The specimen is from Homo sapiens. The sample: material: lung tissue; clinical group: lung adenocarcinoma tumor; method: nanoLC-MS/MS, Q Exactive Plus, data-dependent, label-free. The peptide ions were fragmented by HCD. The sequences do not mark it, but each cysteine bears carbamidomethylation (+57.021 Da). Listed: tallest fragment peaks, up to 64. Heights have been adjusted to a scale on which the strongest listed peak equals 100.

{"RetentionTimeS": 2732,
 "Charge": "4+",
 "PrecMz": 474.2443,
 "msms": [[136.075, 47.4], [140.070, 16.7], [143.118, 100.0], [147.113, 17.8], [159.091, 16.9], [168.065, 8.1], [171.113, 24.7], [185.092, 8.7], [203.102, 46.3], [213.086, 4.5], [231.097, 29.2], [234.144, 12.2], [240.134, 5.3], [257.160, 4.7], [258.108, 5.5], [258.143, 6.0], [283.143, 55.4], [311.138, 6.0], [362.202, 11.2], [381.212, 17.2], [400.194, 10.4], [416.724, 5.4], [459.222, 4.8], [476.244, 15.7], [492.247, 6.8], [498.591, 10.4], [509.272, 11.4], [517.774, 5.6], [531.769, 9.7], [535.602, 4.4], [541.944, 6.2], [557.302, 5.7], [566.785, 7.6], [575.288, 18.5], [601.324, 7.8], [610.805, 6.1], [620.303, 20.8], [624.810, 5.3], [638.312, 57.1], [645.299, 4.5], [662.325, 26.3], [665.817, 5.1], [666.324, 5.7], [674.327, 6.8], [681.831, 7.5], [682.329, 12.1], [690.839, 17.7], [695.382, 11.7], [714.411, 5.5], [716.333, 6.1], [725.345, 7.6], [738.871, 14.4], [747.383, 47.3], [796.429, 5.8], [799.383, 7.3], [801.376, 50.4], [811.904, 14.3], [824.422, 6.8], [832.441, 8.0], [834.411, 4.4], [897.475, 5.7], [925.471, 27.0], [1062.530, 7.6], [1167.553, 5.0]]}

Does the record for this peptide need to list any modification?
No.

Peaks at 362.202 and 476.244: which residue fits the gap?
Gap: 114.042 | Match: asparagine (N) | Residue mass: 114.043

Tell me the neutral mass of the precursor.
That works out to 1892.948 Da: (m/z − 1.00728) × 4.

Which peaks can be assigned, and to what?
147.113 y1, 362.202 y3, 476.244 y4, 662.325 y5, 799.383 y6, 400.194 y6 2+, 1167.553 y10, 690.839 y12 2+, 747.383 y13 2+, 498.591 y13 3+, 811.904 y14 2+, 575.288 y15 3+, 171.113 b2, 257.160 y2-H2O, 258.143 y2-NH3, 459.222 y4-NH3, 645.299 y5-NH3, 681.831 y12-H2O 2+, 682.329 y12-NH3 2+, 738.871 y13-NH3 2+, 143.118 a2, 240.134 int(PAA), 159.091 imm(W)

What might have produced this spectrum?
AVTELGRPAAEHWNSQK (firm)

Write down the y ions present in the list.
y1, y3, y4, y5, y6, y10, y12, y13, y14 and y15.

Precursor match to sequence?
The calculated value is m/z 474.2446, and the resulting error is -0.6 ppm.

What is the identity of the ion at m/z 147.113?
The ion y1 gives the peak at m/z 147.113; it corresponds to the last residue (K), charge 1+.

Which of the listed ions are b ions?
b2.